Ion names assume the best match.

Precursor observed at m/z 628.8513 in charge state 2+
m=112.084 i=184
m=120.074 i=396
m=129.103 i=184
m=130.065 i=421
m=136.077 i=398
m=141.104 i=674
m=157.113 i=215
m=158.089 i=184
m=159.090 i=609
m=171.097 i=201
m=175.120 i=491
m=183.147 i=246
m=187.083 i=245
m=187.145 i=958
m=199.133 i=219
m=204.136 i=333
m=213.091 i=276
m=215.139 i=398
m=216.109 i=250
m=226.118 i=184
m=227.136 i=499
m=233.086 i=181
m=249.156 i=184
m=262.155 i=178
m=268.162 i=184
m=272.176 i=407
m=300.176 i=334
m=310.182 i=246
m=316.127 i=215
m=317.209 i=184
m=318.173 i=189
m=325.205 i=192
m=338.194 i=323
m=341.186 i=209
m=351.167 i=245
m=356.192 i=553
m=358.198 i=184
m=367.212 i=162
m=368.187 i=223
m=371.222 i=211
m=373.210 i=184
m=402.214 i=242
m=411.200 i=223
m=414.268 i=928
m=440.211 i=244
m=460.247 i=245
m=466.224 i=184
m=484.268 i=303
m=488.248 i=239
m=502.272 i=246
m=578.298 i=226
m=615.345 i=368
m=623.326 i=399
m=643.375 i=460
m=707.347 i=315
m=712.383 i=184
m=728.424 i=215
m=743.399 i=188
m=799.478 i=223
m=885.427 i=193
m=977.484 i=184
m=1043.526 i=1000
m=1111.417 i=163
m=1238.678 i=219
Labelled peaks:
204.136: y2
414.268: y4
643.375: y7
799.478: y9
300.176: b2
129.103: y1-H2O
484.268: y5-NH3
272.176: a2
159.090: imm. W
Possible peptides: {"IWSAGVAASPLGK": "90%"}
PTMs: none; Elemental formula: C58H93N15O16; Calculated mass: 1255.6925 Da; Precursor error: -3.5 ppm; Matched intensity: 19%; Bond coverage: 5 of 12; Protein: NADH:ubiquinone reductase (non-electrogenic) (Cgl1465, Q79VG1); Organism: Corynebacterium glutamicum; Precursor neutral mass: 1255.688 Da; Residues the ladder does not order: I1-W2, S3-A4, G5-V6, A7-S9, P10-L11, G12-K13

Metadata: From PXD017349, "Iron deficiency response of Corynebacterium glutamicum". Derived from Corynebacterium glutamicum ATCC 13032. Sample details: strain: ATCC 13032; genotype: wild type; material: cells; medium: glucose minimal medium; time: late exponential phase; treatment: regular iron; dose: 36 µM iron. The sample was digested using trypsin. What were the spectra measured on? TripleTOF 6600.